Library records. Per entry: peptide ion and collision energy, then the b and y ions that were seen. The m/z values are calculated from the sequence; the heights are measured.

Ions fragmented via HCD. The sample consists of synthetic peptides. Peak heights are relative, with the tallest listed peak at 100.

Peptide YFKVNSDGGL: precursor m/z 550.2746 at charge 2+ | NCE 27
(132.10 52) "y1"
(189.12 43) "y2"
(246.14 18) "y3"
(311.14 27) "b2"
(361.17 8) "y4"
(427.71 5) "b7^2"
(439.23 7) "b3"
(448.20 14) "y5"
(456.22 7) "b8^2"
(484.73 7) "b9^2"
(538.30 20) "b4"
(562.25 12) "y6"
(652.35 15) "b5"
(661.32 10) "y7"
(739.38 7) "b6"
(789.41 100) "y8"
(854.40 21) "b7"
(911.43 17) "b8"
(936.48 33) "y9"
(968.45 37) "b9"

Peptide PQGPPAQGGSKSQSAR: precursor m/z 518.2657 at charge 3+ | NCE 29
(226.12 25) "b2"
(283.14 5) "b3"
(439.23 3) "y9^2"
(503.26 3) "y10^2"
(548.28 8) "b6"
(587.30 8) "y12^2"
(635.83 25) "y13^2"
(664.34 100) "y14^2"
(676.37 2) "y6"
(728.37 13) "y15^2"
(733.36 3) "b8"
(877.45 8) "y9"
(1005.51 2) "b11"
(1173.60 5) "y12"

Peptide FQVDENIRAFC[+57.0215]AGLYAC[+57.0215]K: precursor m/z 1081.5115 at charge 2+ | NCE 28
(147.11 7) "y1"
(276.13 46) "b2"
(307.14 100) "y2"
(378.18 84) "y3"
(541.24 75) "y4"
(654.33 10) "y5"
(711.35 40) "y6"
(754.85 34) "b13^2"
(782.39 33) "y7"
(811.39 9) "b14^2"
(836.90 78) "y14^2"
(894.41 37) "y15^2"
(942.42 37) "y8"
(943.95 40) "y16^2"
(1008.46 26) "b17^2"
(1160.52 15) "y10"
(1220.61 29) "b10"
(1316.62 9) "y11"
(1451.67 15) "b12"
(1621.78 16) "b14"
(1784.84 11) "b15"
(1855.88 9) "b16"

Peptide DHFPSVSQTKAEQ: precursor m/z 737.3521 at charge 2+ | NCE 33
(147.08 5) "y1"
(253.09 100) "b2"
(400.16 57) "b3"
(475.25 5) "y4"
(537.77 1) "y10^2"
(576.30 4) "y5"
(599.80 1) "b11^2"
(611.31 1) "y11^2"
(664.32 1) "b12^2"
(683.31 2) "b6"
(791.39 3) "y7"
(898.41 1) "b8"
(977.49 1) "y9"
(999.45 1) "b9"
(1074.54 13) "y10"
(1221.61 2) "y11"

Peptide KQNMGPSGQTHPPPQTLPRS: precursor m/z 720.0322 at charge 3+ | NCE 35
(106.05 1) "y1"
(257.16 6) "b2"
(359.20 7) "y3"
(371.20 4) "b3"
(399.73 20) "y7^2"
(448.25 61) "y8^2"
(472.29 4) "y4"
(496.78 60) "y9^2"
(502.24 4) "b4"
(515.24 2) "b10^2"
(559.27 3) "b5"
(565.31 2) "y10^2"
(573.34 6) "y5"
(583.77 7) "b11^2"
(632.30 2) "b12^2"
(701.39 4) "y6"
(708.37 4) "y13^2"
(743.35 2) "b7"
(751.89 1) "y14^2"
(793.38 2) "b15^2"
(798.45 27) "y7"
(800.42 11) "y15^2"
(828.93 20) "y16^2"
(894.45 7) "y17^2"
(895.50 39) "y8"
(928.43 5) "b9"
(951.47 11) "y18^2"
(992.55 100) "y9"
(1015.50 3) "y19^2"
(1029.48 10) "b10"
(1129.61 6) "y10"
(1166.54 13) "b11"
(1230.66 3) "y11"

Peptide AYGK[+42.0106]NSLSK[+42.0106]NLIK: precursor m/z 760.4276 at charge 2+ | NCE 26
(147.11 19) "y1"
(235.11 18) "b2"
(260.20 17) "y2"
(292.13 5) "b3"
(373.28 8) "y3"
(462.23 26) "b4"
(487.32 19) "y4"
(574.29 2) "b10^2"
(576.28 11) "b5"
(614.87 15) "y10^2"
(630.83 6) "b11^2"
(643.38 34) "y11^2"
(657.43 22) "y5"
(663.31 5) "b6"
(724.91 20) "y12^2"
(744.46 69) "y6"
(776.39 6) "b7"
(857.55 36) "y7"
(863.43 2) "b8"
(944.58 57) "y8"
(1033.53 2) "b9"
(1058.62 100) "y9"
(1147.57 3) "b10"
(1228.73 6) "y10"
(1260.66 8) "b11"
(1285.75 36) "y11"
(1373.74 5) "b12"

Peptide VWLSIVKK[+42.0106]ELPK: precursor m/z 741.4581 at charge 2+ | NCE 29
(147.11 7) "y1"
(244.17 83) "y2"
(286.15 100) "b2"
(357.25 11) "y3"
(399.24 19) "b3"
(542.34 26) "y9^2"
(598.88 70) "y10^2"
(656.40 32) "y5"
(691.92 65) "y11^2"
(698.42 4) "b6"
(784.49 42) "y6"
(883.56 68) "y7"
(996.65 39) "y8"
(1083.68 87) "y9"
(1125.67 20) "b9"
(1196.76 81) "y10"
(1238.75 40) "b10"